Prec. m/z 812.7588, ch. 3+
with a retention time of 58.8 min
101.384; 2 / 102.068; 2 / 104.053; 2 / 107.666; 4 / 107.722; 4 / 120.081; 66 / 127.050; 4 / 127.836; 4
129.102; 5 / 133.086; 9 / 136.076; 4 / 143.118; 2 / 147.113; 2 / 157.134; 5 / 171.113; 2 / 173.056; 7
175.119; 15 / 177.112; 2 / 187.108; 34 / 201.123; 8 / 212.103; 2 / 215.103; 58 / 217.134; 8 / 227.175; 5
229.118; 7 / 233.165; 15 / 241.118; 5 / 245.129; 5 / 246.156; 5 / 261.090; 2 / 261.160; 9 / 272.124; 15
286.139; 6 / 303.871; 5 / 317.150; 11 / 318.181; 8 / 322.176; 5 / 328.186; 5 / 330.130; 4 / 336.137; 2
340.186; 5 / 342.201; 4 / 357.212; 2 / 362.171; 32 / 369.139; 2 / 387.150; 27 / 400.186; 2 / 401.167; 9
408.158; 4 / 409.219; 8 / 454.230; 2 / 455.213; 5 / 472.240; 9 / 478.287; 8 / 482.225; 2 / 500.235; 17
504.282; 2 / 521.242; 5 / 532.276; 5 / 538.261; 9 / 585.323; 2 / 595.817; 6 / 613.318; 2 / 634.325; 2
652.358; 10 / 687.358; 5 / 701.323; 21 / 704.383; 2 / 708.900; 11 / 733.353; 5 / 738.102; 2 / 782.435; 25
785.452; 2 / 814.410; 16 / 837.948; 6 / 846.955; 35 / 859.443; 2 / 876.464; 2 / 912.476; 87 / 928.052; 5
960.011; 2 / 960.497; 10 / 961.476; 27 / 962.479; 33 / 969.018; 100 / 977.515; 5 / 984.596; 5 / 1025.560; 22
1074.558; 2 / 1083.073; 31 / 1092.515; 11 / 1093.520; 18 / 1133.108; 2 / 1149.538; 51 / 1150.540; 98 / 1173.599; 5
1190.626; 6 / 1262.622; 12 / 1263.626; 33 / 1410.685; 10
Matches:
1. GDVDILMEFLLNVTTAPEFRR: 99%
Precursor error: +1.1 ppm | Bonds covered: 15 of 20 | Protein match: Cytochrome b-c1 complex subunit 2, mitochondrial (UQCRC2, P22695) | Protein's organism: Homo sapiens | Neutral mass: 2435.255 Da
Peak labels: [(969.018, "y16++"), (912.476, "y15++"), (120.081, "imm. F"), (215.103, "internal-DV"), (846.955, "y14++"), (187.108, "internal-DV-CO"), (1083.073, "y18++"), (387.150, "b4+"), (782.435, "y13++"), (1025.560, "y17++"), (500.235, "b5+"), (175.119, "y1+"), (233.165, "internal-FL-CO"), (272.124, "b3+"), (708.900, "y12++"), (652.358, "y11++"), (472.240, "a5+"), (261.160, "internal-FL"), (478.287, "y3+"), (201.123, "internal-VT"), (229.118, "internal-DI"), (173.056, "b2+"), (595.817, "y10++"), (837.948, "y14-H2O++"), (1190.626, "y10+"), (1173.599, "y10-NH3+"), (687.358, "y5-NH3+"), (245.129, "internal-LM"), (328.186, "internal-VDI"), (977.515, "y8+"), (521.242, "internal-LMEF"), (227.175, "internal-IL"), (330.130, "internal-DVD"), (408.158, "internal-MEF"), (342.201, "internal-DIL"), (482.225, "b5-H2O+"), (704.383, "y5+"), (613.318, "b6+"), (369.139, "b4-H2O+"), (261.090, "internal-ME"), (859.443, "y7-NH3+"), (585.323, "a6+"), (104.053, "imm. M"), (960.011, "y16-H2O++"), (876.464, "y7+"), (1074.558, "y18-NH3++")]

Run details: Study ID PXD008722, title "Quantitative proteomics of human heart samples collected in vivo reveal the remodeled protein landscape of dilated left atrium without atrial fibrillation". The biological source of the sample is Homo sapiens. Conditions of this sample: material: right atrium biopsy; clinical group: mitral valve regurgitation; fraction: 6. The digesting enzyme was trypsin. Instrument = Q Exactive; fragmentation = HCD.